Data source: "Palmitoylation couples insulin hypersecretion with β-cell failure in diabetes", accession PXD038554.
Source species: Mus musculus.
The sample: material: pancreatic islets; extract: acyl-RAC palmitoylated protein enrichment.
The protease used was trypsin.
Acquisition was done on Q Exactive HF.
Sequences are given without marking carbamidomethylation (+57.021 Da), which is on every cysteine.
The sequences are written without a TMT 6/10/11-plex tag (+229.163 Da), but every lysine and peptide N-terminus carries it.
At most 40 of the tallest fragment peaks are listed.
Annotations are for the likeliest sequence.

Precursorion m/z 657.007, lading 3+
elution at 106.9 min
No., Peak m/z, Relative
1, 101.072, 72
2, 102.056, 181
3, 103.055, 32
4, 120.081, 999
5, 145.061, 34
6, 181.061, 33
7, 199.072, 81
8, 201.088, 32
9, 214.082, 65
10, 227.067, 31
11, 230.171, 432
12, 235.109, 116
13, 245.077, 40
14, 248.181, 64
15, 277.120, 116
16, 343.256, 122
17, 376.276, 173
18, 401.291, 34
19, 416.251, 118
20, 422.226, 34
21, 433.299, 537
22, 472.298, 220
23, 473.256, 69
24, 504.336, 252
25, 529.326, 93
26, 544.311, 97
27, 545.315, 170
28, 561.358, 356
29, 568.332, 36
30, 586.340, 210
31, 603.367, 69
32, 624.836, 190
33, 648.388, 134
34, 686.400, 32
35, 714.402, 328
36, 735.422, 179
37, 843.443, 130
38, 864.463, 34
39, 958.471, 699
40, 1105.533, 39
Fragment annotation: 101.072 = immonium Q, 102.056 = immonium E, 120.081 = immonium F, 145.061 = int SG, 227.067 = int ED-H2O, 230.171 = intact tag, 245.077 = int ED, 277.120 = int FE, 343.256 = b1+, 376.276 = y1+, 433.299 = y2+, 472.298 = b2+, 504.336 = y3+, 561.358 = y4+, 568.332 = b4-H2O+, 586.340 = b4+, 648.388 = y5+, 714.402 = b5+, 735.422 = y6+, 843.443 = b6+, 864.463 = y7+, 958.471 = b7+, 1105.533 = b8+
First choice: LEGGQEDFESSGAGK, confident, 99%
Elemental formula: C78[13C]8H135N19[15N]2O31
Monoisotopic mass: 1967.9842 Da
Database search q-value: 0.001
Taxon: Homo sapiens
Observed mass: 1967.999 Da
Termini: one end was not made by the enzyme
Residues the ladder does not order: none